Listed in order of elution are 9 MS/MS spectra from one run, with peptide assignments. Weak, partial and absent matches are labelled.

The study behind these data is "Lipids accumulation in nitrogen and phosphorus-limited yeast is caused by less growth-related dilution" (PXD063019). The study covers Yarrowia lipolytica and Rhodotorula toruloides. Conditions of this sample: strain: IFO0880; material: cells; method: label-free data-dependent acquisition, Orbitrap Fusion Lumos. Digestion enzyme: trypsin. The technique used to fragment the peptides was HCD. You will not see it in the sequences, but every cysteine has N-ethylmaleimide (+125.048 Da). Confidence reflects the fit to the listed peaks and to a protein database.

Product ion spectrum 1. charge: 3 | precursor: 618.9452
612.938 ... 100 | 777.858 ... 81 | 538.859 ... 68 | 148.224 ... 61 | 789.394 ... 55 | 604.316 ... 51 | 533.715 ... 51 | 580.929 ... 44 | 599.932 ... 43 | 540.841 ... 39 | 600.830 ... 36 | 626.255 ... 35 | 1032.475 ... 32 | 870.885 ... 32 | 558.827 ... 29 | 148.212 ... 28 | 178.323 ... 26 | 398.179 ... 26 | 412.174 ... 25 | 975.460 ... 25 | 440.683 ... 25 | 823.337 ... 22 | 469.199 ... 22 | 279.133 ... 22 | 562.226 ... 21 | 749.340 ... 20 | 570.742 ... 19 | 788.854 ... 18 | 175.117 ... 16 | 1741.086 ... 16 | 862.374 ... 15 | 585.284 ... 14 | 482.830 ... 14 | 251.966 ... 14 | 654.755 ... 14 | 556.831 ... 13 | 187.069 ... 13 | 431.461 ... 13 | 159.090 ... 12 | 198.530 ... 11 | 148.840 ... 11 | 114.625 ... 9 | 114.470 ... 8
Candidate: GGGEGGRDHGGEGQGSWVR
Confidence: 99%
Marked peaks:
612.938 ... 100 "parent-18^3+" | 777.858 ... 81 "y15^2+" | 538.859 ... 68 "none" | 148.224 ... 61 "none" | 789.394 ... 55 "y7" | 604.316 ... 51 "y5" | 533.715 ... 51 "b12^2+" | 580.929 ... 44 "y17^3+" | 599.932 ... 43 "y18^3+" | 540.841 ... 39 "none" | 600.830 ... 36 "none" | 626.255 ... 35 "b14^2+" | 1032.475 ... 32 "y10" | 870.885 ... 32 "y17^2+" | 558.827 ... 29 "none" | 148.212 ... 28 "none" | 178.323 ... 26 "none" | 398.179 ... 26 "none" | 412.174 ... 25 "b9^2+" | 975.460 ... 25 "y9" | 440.683 ... 25 "b10^2+" | 823.337 ... 22 "b9" | 469.199 ... 22 "b11^2+" | 279.133 ... 22 "none" | 562.226 ... 21 "b13^2+" | 749.340 ... 20 "y14^2+" | 570.742 ... 19 "none" | 788.854 ... 18 "none" | 175.117 ... 16 "y1" | 1741.086 ... 16 "none" | 862.374 ... 15 "y17-17^2+" | 585.284 ... 14 "none" | 482.830 ... 14 "none" | 251.966 ... 14 "none" | 654.755 ... 14 "b15^2+" | 556.831 ... 13 "none" | 187.069 ... 13 "internal GE" | 431.461 ... 13 "none" | 159.090 ... 12 "immonium W" | 198.530 ... 11 "none" | 148.840 ... 11 "none" | 114.625 ... 9 "none" | 114.470 ... 8 "none"

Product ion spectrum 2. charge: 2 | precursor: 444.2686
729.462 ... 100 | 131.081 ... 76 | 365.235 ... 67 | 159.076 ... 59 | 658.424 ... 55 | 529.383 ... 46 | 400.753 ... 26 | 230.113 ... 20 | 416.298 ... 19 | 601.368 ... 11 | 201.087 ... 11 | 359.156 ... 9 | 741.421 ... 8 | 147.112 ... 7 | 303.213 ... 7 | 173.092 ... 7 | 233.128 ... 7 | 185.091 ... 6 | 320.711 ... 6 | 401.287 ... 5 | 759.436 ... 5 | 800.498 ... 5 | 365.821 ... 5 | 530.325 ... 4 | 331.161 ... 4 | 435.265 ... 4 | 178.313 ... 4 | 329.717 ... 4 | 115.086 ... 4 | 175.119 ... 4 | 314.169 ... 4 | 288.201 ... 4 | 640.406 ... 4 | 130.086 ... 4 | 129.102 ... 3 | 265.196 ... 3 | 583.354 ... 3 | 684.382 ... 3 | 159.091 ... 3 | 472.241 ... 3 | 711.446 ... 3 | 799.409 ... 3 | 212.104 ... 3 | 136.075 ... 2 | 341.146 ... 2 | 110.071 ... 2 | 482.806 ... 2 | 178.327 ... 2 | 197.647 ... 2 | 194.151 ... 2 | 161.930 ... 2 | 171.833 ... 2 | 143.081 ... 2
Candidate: SAAELLRK
Confidence: 99%
Marked peaks:
729.462 ... 100 "y6" | 131.081 ... 76 "a2" | 365.235 ... 67 "y6^2+" | 159.076 ... 59 "b2" | 658.424 ... 55 "y5" | 529.383 ... 46 "y4" | 400.753 ... 26 "y7^2+" | 230.113 ... 20 "b3" | 416.298 ... 19 "y3" | 601.368 ... 11 "none" | 201.087 ... 11 "internal AE" | 359.156 ... 9 "b4" | 741.421 ... 8 "b7" | 147.112 ... 7 "y1" | 303.213 ... 7 "y2" | 173.092 ... 7 "internal AE-28" | 233.128 ... 7 "none" | 185.091 ... 6 "none" | 320.711 ... 6 "y5-18^2+" | 401.287 ... 5 "none" | 759.436 ... 5 "none" | 800.498 ... 5 "y7" | 365.821 ... 5 "none" | 530.325 ... 4 "none" | 331.161 ... 4 "a4" | 435.265 ... 4 "parent-18^2+" | 178.313 ... 4 "none" | 329.717 ... 4 "y5^2+" | 115.086 ... 4 "internal AA-28" | 175.119 ... 4 "none" | 314.169 ... 4 "internal AEL" | 288.201 ... 4 "none" | 640.406 ... 4 "none" | 130.086 ... 4 "y1-17" | 129.102 ... 3 "y1-18" | 265.196 ... 3 "y4^2+" | 583.354 ... 3 "none" | 684.382 ... 3 "none" | 159.091 ... 3 "none" | 472.241 ... 3 "b5" | 711.446 ... 3 "y6-18" | 799.409 ... 3 "none" | 212.104 ... 3 "b3-18" | 136.075 ... 2 "none" | 341.146 ... 2 "b4-18" | 110.071 ... 2 "none" | 482.806 ... 2 "none" | 178.327 ... 2 "none" | 197.647 ... 2 "none" | 194.151 ... 2 "none" | 161.930 ... 2 "none" | 171.833 ... 2 "none" | 143.081 ... 2 "internal AA"

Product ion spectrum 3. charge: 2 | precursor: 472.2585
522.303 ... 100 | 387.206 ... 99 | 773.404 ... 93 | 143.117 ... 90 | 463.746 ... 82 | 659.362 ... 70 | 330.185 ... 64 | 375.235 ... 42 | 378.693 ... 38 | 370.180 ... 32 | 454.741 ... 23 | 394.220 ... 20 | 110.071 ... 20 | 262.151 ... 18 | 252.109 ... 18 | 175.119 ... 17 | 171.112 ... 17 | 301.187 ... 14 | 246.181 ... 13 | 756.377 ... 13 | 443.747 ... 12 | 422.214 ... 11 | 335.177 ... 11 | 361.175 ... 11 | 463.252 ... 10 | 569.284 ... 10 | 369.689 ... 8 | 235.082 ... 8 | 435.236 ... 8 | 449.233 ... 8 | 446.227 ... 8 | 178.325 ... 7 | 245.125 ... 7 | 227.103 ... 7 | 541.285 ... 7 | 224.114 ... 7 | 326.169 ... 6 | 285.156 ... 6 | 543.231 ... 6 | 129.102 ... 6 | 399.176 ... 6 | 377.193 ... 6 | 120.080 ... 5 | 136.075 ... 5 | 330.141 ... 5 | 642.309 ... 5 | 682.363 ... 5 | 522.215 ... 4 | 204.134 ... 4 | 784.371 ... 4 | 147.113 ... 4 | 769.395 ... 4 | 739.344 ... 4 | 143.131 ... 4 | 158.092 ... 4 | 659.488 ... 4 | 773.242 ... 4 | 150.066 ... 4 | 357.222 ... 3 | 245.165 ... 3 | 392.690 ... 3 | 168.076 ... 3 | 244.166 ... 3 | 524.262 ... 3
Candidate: GINHFLSR
Confidence: 99%
Marked peaks:
522.303 ... 100 "y4" | 387.206 ... 99 "y6^2+" | 773.404 ... 93 "y6" | 143.117 ... 90 "a2" | 463.746 ... 82 "parent-17^2+" | 659.362 ... 70 "y5" | 330.185 ... 64 "y5^2+" | 375.235 ... 42 "y3" | 378.693 ... 38 "y6-17^2+" | 370.180 ... 32 "none" | 454.741 ... 23 "none" | 394.220 ... 20 "a4" | 110.071 ... 20 "immonium H" | 262.151 ... 18 "y2" | 252.109 ... 18 "internal NH" | 175.119 ... 17 "y1" | 171.112 ... 17 "b2" | 301.187 ... 14 "none" | 246.181 ... 13 "none" | 756.377 ... 13 "y6-17" | 443.747 ... 12 "y7^2+" | 422.214 ... 11 "b4" | 335.177 ... 11 "none" | 361.175 ... 11 "none" | 463.252 ... 10 "parent-18^2+" | 569.284 ... 10 "b5" | 369.689 ... 8 "none" | 235.082 ... 8 "none" | 435.236 ... 8 "y7-17^2+" | 449.233 ... 8 "none" | 446.227 ... 8 "none" | 178.325 ... 7 "none" | 245.125 ... 7 "y2-17" | 227.103 ... 7 "none" | 541.285 ... 7 "a5" | 224.114 ... 7 "internal NH-28" | 326.169 ... 6 "none" | 285.156 ... 6 "b3" | 543.231 ... 6 "none" | 129.102 ... 6 "none" | 399.176 ... 6 "internal NHF" | 377.193 ... 6 "none" | 120.080 ... 5 "immonium F" | 136.075 ... 5 "none" | 330.141 ... 5 "none" | 642.309 ... 5 "none" | 682.363 ... 5 "b6" | 522.215 ... 4 "none" | 204.134 ... 4 "none" | 784.371 ... 4 "none" | 147.113 ... 4 "none" | 769.395 ... 4 "b7" | 739.344 ... 4 "none" | 143.131 ... 4 "none" | 158.092 ... 4 "y1-17" | 659.488 ... 4 "none" | 773.242 ... 4 "none" | 150.066 ... 4 "none" | 357.222 ... 3 "y3-18" | 245.165 ... 3 "none" | 392.690 ... 3 "none" | 168.076 ... 3 "none" | 244.166 ... 3 "none" | 524.262 ... 3 "none"

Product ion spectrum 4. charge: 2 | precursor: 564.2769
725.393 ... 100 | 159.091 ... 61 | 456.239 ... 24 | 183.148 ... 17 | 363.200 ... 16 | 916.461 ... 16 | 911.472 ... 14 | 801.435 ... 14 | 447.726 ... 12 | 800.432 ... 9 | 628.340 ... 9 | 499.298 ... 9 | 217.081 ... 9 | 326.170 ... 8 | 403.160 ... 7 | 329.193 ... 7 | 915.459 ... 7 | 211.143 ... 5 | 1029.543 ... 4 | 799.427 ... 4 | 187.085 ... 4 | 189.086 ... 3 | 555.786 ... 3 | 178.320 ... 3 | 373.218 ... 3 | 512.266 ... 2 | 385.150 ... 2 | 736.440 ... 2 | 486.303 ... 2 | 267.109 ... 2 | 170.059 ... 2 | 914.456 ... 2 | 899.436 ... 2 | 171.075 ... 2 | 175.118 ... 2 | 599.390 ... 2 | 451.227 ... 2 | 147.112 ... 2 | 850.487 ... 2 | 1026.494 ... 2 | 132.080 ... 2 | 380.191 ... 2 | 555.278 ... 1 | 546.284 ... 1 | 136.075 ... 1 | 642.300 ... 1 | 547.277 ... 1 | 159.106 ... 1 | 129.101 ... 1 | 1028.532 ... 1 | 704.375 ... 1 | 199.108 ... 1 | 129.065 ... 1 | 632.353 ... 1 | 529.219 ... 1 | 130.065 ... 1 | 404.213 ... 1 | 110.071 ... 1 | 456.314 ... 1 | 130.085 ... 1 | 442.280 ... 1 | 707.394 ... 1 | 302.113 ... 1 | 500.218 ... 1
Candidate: TDWPEGIGPR
Confidence: 99%
Marked peaks:
725.393 ... 100 "y7" | 159.091 ... 61 "immonium W" | 456.239 ... 24 "y8^2+" | 183.148 ... 17 "none" | 363.200 ... 16 "y7^2+" | 916.461 ... 16 "none" | 911.472 ... 14 "y8" | 801.435 ... 14 "none" | 447.726 ... 12 "y8-17^2+" | 800.432 ... 9 "none" | 628.340 ... 9 "y6" | 499.298 ... 9 "y5" | 217.081 ... 9 "b2" | 326.170 ... 8 "none" | 403.160 ... 7 "b3" | 329.193 ... 7 "y3" | 915.459 ... 7 "none" | 211.143 ... 5 "none" | 1029.543 ... 4 "none" | 799.427 ... 4 "none" | 187.085 ... 4 "none" | 189.086 ... 3 "a2" | 555.786 ... 3 "none" | 178.320 ... 3 "none" | 373.218 ... 3 "none" | 512.266 ... 2 "none" | 385.150 ... 2 "b3-18" | 736.440 ... 2 "none" | 486.303 ... 2 "none" | 267.109 ... 2 "none" | 170.059 ... 2 "none" | 914.456 ... 2 "none" | 899.436 ... 2 "none" | 171.075 ... 2 "none" | 175.118 ... 2 "y1" | 599.390 ... 2 "none" | 451.227 ... 2 "none" | 147.112 ... 2 "none" | 850.487 ... 2 "none" | 1026.494 ... 2 "y9" | 132.080 ... 2 "none" | 380.191 ... 2 "none" | 555.278 ... 1 "none" | 546.284 ... 1 "none" | 136.075 ... 1 "none" | 642.300 ... 1 "none" | 547.277 ... 1 "none" | 159.106 ... 1 "none" | 129.101 ... 1 "none" | 1028.532 ... 1 "none" | 704.375 ... 1 "none" | 199.108 ... 1 "none" | 129.065 ... 1 "none" | 632.353 ... 1 "none" | 529.219 ... 1 "none" | 130.065 ... 1 "none" | 404.213 ... 1 "none" | 110.071 ... 1 "none" | 456.314 ... 1 "none" | 130.085 ... 1 "none" | 442.280 ... 1 "y4" | 707.394 ... 1 "none" | 302.113 ... 1 "internal DW" | 500.218 ... 1 "b4"

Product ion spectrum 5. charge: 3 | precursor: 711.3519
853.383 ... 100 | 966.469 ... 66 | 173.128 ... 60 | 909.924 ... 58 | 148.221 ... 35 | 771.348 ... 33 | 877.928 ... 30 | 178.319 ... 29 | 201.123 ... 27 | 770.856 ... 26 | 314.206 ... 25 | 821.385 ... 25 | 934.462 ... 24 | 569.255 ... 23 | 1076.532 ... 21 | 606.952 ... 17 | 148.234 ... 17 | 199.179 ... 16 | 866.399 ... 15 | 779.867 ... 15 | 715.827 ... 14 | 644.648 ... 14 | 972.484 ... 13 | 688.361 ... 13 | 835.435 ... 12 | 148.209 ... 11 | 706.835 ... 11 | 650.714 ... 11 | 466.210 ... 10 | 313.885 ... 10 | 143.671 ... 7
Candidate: SIIIM[Oxidation]QQNSEHFEEGVVR
Confidence: 90%
Marked peaks:
853.383 ... 100 "y14^2+" | 966.469 ... 66 "y16^2+" | 173.128 ... 60 "a2" | 909.924 ... 58 "y15^2+" | 148.221 ... 35 "none" | 771.348 ... 33 "y13-17^2+" | 877.928 ... 30 "y15-64^2+" | 178.319 ... 29 "none" | 201.123 ... 27 "b2" | 770.856 ... 26 "y13-18^2+" | 314.206 ... 25 "b3" | 821.385 ... 25 "y14-64^2+" | 934.462 ... 24 "y16-64^2+" | 569.255 ... 23 "none" | 1076.532 ... 21 "none" | 606.952 ... 17 "y15^3+" | 148.234 ... 17 "none" | 199.179 ... 16 "none" | 866.399 ... 15 "none" | 779.867 ... 15 "y13^2+" | 715.827 ... 14 "y12^2+" | 644.648 ... 14 "y16^3+" | 972.484 ... 13 "y8" | 688.361 ... 13 "y6" | 835.435 ... 12 "y7" | 148.209 ... 11 "none" | 706.835 ... 11 "y12-18^2+" | 650.714 ... 11 "none" | 466.210 ... 10 "none" | 313.885 ... 10 "none" | 143.671 ... 7 "none"

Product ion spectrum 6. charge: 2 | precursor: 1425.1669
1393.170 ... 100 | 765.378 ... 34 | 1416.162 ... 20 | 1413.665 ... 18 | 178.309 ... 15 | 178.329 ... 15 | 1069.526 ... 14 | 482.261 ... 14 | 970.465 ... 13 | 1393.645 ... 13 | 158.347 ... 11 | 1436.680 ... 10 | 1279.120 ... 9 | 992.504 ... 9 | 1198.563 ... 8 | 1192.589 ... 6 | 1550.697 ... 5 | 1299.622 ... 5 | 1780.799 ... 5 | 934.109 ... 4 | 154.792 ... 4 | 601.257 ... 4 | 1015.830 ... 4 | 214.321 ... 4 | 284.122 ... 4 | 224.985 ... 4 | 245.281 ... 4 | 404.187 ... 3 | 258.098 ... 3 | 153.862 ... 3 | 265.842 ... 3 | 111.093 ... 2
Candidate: YEGIQLEHVETNPM[Oxidation]AEGGLPADYTAK
Confidence: 90%
Marked peaks:
1393.170 ... 100 "parent-64^2+" | 765.378 ... 34 "y7" | 1416.162 ... 20 "parent-18^2+" | 1413.665 ... 18 "b12" | 178.309 ... 15 "none" | 178.329 ... 15 "none" | 1069.526 ... 14 "b9" | 482.261 ... 14 "y4" | 970.465 ... 13 "b8" | 1393.645 ... 13 "none" | 158.347 ... 11 "none" | 1436.680 ... 10 "y14" | 1279.120 ... 9 "y24^2+" | 992.504 ... 9 "y10" | 1198.563 ... 8 "b10" | 1192.589 ... 6 "y12" | 1550.697 ... 5 "y15" | 1299.622 ... 5 "b11" | 1780.799 ... 5 "y17" | 934.109 ... 4 "none" | 154.792 ... 4 "none" | 601.257 ... 4 "none" | 1015.830 ... 4 "none" | 214.321 ... 4 "none" | 284.122 ... 4 "internal PAD" | 224.985 ... 4 "none" | 245.281 ... 4 "none" | 404.187 ... 3 "none" | 258.098 ... 3 "none" | 153.862 ... 3 "none" | 265.842 ... 3 "none" | 111.093 ... 2 "none"

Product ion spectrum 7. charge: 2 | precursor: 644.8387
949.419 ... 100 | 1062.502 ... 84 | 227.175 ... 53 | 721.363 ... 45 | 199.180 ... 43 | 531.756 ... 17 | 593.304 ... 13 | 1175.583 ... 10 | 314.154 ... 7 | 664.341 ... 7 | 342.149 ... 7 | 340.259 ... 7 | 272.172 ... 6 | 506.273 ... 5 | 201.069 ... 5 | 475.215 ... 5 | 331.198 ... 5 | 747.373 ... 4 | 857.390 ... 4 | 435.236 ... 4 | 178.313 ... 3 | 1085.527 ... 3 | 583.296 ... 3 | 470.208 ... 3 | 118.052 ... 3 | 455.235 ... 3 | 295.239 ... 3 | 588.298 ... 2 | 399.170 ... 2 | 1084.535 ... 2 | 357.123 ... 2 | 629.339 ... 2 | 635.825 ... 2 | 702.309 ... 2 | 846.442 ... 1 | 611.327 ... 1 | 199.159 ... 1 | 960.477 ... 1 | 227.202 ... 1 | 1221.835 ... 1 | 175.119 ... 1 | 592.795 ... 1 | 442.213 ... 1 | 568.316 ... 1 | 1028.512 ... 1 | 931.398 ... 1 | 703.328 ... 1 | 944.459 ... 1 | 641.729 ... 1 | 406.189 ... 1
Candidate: ILICGASAYPR
Confidence: 99%
Marked peaks:
949.419 ... 100 "y8" | 1062.502 ... 84 "y9" | 227.175 ... 53 "b2" | 721.363 ... 45 "y7" | 199.180 ... 43 "a2" | 531.756 ... 17 "y9^2+" | 593.304 ... 13 "y5" | 1175.583 ... 10 "y10" | 314.154 ... 7 "internal IC-28" | 664.341 ... 7 "y6" | 342.149 ... 7 "internal IC" | 340.259 ... 7 "b3" | 272.172 ... 6 "y2" | 506.273 ... 5 "y4" | 201.069 ... 5 "none" | 475.215 ... 5 "y8^2+" | 331.198 ... 5 "none" | 747.373 ... 4 "none" | 857.390 ... 4 "none" | 435.236 ... 4 "y3" | 178.313 ... 3 "none" | 1085.527 ... 3 "none" | 583.296 ... 3 "none" | 470.208 ... 3 "internal ICGA" | 118.052 ... 3 "none" | 455.235 ... 3 "internal LIC" | 295.239 ... 3 "none" | 588.298 ... 2 "y10^2+" | 399.170 ... 2 "internal ICG" | 1084.535 ... 2 "none" | 357.123 ... 2 "internal CGA" | 629.339 ... 2 "none" | 635.825 ... 2 "none" | 702.309 ... 2 "none" | 846.442 ... 1 "none" | 611.327 ... 1 "none" | 199.159 ... 1 "none" | 960.477 ... 1 "none" | 227.202 ... 1 "none" | 1221.835 ... 1 "none" | 175.119 ... 1 "y1" | 592.795 ... 1 "none" | 442.213 ... 1 "none" | 568.316 ... 1 "b4" | 1028.512 ... 1 "none" | 931.398 ... 1 "none" | 703.328 ... 1 "none" | 944.459 ... 1 "none" | 641.729 ... 1 "none" | 406.189 ... 1 "none"

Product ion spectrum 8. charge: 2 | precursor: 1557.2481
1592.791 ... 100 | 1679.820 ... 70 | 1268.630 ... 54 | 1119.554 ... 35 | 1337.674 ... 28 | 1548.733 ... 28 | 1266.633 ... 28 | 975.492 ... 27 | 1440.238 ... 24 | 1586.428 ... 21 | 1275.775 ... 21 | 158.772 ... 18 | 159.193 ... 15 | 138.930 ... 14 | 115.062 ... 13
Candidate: YAGQGTPTTSQQTLSPSAAFGSSGGFVQQPR
Confidence: 60%
Marked peaks:
1592.791 ... 100 "y16" | 1679.820 ... 70 "y17" | 1268.630 ... 54 "y25^2+" | 1119.554 ... 35 "y11" | 1337.674 ... 28 "y13" | 1548.733 ... 28 "parent-17^2+" | 1266.633 ... 28 "y12" | 975.492 ... 27 "y9" | 1440.238 ... 24 "none" | 1586.428 ... 21 "none" | 1275.775 ... 21 "none" | 158.772 ... 18 "none" | 159.193 ... 15 "none" | 138.930 ... 14 "none" | 115.062 ... 13 "none"

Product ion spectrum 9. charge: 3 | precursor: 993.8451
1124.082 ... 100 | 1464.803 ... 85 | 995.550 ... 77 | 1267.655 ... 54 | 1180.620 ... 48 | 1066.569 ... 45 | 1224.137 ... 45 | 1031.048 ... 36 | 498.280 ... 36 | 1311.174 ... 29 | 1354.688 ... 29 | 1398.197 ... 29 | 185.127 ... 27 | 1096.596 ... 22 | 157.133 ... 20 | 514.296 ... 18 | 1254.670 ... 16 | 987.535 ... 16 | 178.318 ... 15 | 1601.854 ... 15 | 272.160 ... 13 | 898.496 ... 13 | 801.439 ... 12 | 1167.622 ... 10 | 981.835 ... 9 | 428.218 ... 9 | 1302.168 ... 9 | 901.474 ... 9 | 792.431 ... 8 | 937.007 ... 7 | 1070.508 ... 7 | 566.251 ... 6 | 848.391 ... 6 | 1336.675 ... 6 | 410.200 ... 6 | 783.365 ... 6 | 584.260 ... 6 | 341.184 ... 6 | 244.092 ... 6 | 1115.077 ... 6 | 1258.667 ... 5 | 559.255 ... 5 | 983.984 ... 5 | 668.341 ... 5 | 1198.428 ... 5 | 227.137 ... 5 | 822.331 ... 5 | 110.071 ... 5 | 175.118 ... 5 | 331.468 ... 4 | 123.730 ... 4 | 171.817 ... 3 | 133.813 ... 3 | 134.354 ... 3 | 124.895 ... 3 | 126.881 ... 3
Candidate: LASSSSSLDASTASLHPLSATPPTSVPELR
Confidence: 99%
Marked peaks:
1124.082 ... 100 "y22^2+" | 1464.803 ... 85 "y14" | 995.550 ... 77 "y9" | 1267.655 ... 54 "y25^2+" | 1180.620 ... 48 "y23^2+" | 1066.569 ... 45 "y21^2+" | 1224.137 ... 45 "y24^2+" | 1031.048 ... 36 "y20^2+" | 498.280 ... 36 "y9^2+" | 1311.174 ... 29 "y26^2+" | 1354.688 ... 29 "y27^2+" | 1398.197 ... 29 "y28^2+" | 185.127 ... 27 "b2" | 1096.596 ... 22 "y10" | 157.133 ... 20 "a2" | 514.296 ... 18 "y4" | 1254.670 ... 16 "y12" | 987.535 ... 16 "y19^2+" | 178.318 ... 15 "none" | 1601.854 ... 15 "y15" | 272.160 ... 13 "b3" | 898.496 ... 13 "y8" | 801.439 ... 12 "y7" | 1167.622 ... 10 "y11" | 981.835 ... 9 "none" | 428.218 ... 9 "b5-18" | 1302.168 ... 9 "y26-18^2+" | 901.474 ... 9 "none" | 792.431 ... 8 "y15-18^2+" | 937.007 ... 7 "y18^2+" | 1070.508 ... 7 "none" | 566.251 ... 6 "none" | 848.391 ... 6 "b9" | 1336.675 ... 6 "none" | 410.200 ... 6 "none" | 783.365 ... 6 "none" | 584.260 ... 6 "none" | 341.184 ... 6 "b4-18" | 244.092 ... 6 "none" | 1115.077 ... 6 "y22-18^2+" | 1258.667 ... 5 "none" | 559.255 ... 5 "none" | 983.984 ... 5 "b21-18^2+" | 668.341 ... 5 "none" | 1198.428 ... 5 "none" | 227.137 ... 5 "none" | 822.331 ... 5 "none" | 110.071 ... 5 "immonium H" | 175.118 ... 5 "y1" | 331.468 ... 4 "none" | 123.730 ... 4 "none" | 171.817 ... 3 "none" | 133.813 ... 3 "none" | 134.354 ... 3 "none" | 124.895 ... 3 "none" | 126.881 ... 3 "none"